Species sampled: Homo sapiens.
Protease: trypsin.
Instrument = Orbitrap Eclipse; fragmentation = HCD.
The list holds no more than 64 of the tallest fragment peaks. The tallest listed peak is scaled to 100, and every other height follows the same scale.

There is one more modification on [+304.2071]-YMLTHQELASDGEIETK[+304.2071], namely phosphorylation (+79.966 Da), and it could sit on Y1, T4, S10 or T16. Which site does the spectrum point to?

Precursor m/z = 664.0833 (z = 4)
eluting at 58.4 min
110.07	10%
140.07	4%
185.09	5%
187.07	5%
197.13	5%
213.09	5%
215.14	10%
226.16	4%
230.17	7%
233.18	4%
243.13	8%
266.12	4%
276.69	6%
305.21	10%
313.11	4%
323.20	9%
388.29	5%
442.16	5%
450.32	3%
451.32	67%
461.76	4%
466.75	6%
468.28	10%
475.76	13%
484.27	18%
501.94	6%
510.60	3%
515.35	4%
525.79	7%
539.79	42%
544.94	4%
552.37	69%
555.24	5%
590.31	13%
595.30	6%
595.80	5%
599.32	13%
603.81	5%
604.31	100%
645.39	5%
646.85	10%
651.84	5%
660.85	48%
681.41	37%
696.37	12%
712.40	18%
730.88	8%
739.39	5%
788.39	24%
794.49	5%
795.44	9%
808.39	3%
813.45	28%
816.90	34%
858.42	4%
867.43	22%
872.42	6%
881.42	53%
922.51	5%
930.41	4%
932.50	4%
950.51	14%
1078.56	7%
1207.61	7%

S10 accounts for b7++ at 604.31, b8++ at 660.85 and b4+ at 813.45, which T4 cannot do. Looking at y2++ at 276.69, y2+ at 552.37 and y3+ at 681.41, the match is with S10, not with T16. Compatible with b7++ at 604.31, b8++ at 660.85 and b4+ at 813.45: S10. Not compatible: Y1. Modified at S10: [+304.2071]-YMLTHQELAS[+79.9663]DGEIETK[+304.2071].

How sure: very strong
Peak assignments: 604.31 [b7++] | 552.37 [y2+] | 451.32 [y1+] | 881.42 [b13-H3PO4++] | 660.85 [b8++] | 539.79 [b6++] | 681.41 [y3+] | 816.90 [b12-H3PO4++] | 813.45 [b4+] | 712.40 [b3+] | 950.51 [b5+] | 599.32 [b2+] | 475.76 [b5++] | 696.37 [b9++] | 110.07 [imm H] | 305.21 [tag ion] | 215.14 [int LT] | 468.28 [b1+] | 795.44 [b4-H2O+] | 243.13 [int EL] | 730.88 [b10-H3PO4++] | 1078.56 [b6+] | 1207.61 [b7+] | 276.69 [y2++] | 466.75 [b5-H2O++] | 595.30 [b7-H2O++] | 739.39 [y11-H3PO4++] | 187.07 [int GE] | 651.84 [b8-H2O++] | 197.13 [int LT-H2O] | 794.49 [y4+] | 595.80 [b7-NH3++] | 922.51 [a5+] | 930.41 [b13++] | 266.12 [int HQ] | 932.50 [b5-H2O+] | 226.16 [y1++]